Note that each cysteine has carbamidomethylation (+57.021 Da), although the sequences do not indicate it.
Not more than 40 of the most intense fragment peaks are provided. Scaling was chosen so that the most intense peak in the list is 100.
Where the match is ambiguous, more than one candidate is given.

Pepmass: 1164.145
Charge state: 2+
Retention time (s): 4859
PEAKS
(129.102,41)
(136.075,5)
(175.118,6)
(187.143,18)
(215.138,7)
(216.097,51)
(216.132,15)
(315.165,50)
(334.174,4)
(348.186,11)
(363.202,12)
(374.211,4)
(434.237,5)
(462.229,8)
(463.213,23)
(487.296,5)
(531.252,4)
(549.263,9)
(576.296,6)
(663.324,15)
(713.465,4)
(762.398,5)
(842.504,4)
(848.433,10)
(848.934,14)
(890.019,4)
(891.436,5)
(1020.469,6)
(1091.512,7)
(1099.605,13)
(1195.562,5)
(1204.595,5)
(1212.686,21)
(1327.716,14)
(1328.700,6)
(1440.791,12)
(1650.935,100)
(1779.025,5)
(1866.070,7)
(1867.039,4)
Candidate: SQVFSKPILDLGAEELILQAR (prob. 99%)
Modified residues: none | Chemical formula: C105H175N27O32 | Calculated monoisotopic mass: 2326.2896 Da | Protein's organism: Mus musculus | Order not shown by the fragments: S1-Q2, P7-I8, G12-E14, Q19-A20
Ion assignments: y1 = 175.118 | b2 = 216.097 | int. SK = 216.132 | b3 = 315.165 | int. VFS = 334.174 | int. FSK = 363.202 | y3 = 374.211 | a4 = 434.237 | b4 = 462.229 | y4 = 487.296 | b5-18 = 531.252 | b5 = 549.263 | y6 = 713.465 | y7 = 842.504 | y16^2 = 890.019 | y10 = 1099.605 | y11 = 1212.686 | y12 = 1327.716 | y13 = 1440.791 | y15 = 1650.935 | y16 = 1779.025 | y17 = 1866.070

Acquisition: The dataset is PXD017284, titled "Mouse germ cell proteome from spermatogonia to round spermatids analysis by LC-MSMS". Sample origin: Mus musculus. The peptides come from proteins digested with trypsin. Which instrument and fragmentation? Q Exactive HF and HCD.